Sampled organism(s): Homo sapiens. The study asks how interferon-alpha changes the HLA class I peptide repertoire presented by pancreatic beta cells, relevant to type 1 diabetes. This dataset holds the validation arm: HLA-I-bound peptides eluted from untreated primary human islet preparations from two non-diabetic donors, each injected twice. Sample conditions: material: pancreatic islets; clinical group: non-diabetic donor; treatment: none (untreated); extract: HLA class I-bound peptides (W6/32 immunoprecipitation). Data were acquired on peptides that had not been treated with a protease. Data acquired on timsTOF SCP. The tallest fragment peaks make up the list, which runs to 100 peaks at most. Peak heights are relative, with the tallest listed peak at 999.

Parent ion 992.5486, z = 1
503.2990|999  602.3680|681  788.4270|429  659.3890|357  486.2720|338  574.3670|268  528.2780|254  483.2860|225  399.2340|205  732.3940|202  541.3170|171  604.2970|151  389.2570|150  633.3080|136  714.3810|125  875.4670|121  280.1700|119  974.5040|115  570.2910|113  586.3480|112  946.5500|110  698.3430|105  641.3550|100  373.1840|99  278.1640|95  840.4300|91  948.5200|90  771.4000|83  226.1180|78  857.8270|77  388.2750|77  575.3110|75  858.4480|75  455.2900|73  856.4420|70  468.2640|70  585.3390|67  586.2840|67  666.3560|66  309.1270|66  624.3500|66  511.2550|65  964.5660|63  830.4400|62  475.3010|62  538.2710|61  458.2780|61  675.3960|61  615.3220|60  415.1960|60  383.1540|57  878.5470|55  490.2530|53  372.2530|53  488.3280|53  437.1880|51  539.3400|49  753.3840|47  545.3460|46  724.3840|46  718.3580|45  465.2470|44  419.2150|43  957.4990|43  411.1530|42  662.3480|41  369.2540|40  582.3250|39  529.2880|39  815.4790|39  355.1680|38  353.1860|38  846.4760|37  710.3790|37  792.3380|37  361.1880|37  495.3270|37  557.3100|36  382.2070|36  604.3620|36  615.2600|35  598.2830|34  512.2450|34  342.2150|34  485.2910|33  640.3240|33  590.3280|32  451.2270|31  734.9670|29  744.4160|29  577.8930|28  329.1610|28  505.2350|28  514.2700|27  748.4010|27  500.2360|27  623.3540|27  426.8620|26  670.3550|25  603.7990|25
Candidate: FLKNVGESV
Chance of being right: 99%
Formula: C45H73N11O14 | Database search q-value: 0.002 | Source protein: Sequestosome-1 (SQSTM1, Q13501) | Protein's organism: Homo sapiens
Peak labels:
- 490.2530: y5
- 604.2970: y6
- 732.3940: y7
- 389.2570: b3
- 503.2990: b4
- 602.3680: b5
- 659.3890: b6
- 788.4270: b7
- 875.4670: b8
- 586.2840: y6-H2O
- 714.3810: y7-H2O
- 485.2910: b4-H2O
- 486.2720: b4-NH3
- 585.3390: b5-NH3
- 771.4000: b7-NH3
- 858.4480: b8-NH3
- 475.3010: a4
- 574.3670: a5
- 342.2150: KNV internal
- 399.2340: KNVG internal